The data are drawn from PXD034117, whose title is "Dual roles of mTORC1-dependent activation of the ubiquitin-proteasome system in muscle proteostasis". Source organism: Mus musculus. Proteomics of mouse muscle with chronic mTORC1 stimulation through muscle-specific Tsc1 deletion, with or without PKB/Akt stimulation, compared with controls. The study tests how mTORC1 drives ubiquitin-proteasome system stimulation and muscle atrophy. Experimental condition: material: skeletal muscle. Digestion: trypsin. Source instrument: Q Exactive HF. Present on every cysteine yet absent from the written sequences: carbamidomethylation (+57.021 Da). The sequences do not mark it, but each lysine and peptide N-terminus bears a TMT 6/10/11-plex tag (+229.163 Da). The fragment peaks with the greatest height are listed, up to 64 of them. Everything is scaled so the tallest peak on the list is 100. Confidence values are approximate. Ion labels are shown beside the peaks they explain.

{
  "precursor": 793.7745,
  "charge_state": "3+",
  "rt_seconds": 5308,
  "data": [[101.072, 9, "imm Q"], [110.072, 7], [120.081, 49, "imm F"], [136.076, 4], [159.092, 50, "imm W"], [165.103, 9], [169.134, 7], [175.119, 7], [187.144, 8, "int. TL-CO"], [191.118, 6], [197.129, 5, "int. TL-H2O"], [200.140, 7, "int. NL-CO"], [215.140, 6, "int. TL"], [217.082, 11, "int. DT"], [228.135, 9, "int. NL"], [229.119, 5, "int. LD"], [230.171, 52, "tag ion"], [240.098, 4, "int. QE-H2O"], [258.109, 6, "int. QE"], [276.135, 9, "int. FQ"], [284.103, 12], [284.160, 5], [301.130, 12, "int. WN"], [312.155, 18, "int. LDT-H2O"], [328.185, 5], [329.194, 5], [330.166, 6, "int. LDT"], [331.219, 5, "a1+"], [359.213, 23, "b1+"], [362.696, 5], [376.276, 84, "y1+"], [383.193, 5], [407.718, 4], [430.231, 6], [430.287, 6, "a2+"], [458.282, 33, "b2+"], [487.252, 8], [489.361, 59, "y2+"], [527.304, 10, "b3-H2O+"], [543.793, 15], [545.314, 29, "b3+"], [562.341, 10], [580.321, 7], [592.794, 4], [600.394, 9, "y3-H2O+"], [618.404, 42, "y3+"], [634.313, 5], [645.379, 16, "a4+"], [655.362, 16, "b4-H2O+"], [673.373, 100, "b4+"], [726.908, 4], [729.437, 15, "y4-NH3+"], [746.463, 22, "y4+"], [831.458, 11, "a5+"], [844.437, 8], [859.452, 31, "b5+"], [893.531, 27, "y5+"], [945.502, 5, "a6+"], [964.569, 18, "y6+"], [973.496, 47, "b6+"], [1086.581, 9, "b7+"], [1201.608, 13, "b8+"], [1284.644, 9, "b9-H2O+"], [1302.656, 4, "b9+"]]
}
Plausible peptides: {"EVSQWNLDTLAFQELK": "99%"}
PTMs: only the fixed ones
Elemental formula: C103[13C]8H173N23[15N]2O32
Calculated mass: 2378.2888 Da
Bonds covered: 15 of 15
Measured neutral mass: 2378.302 Da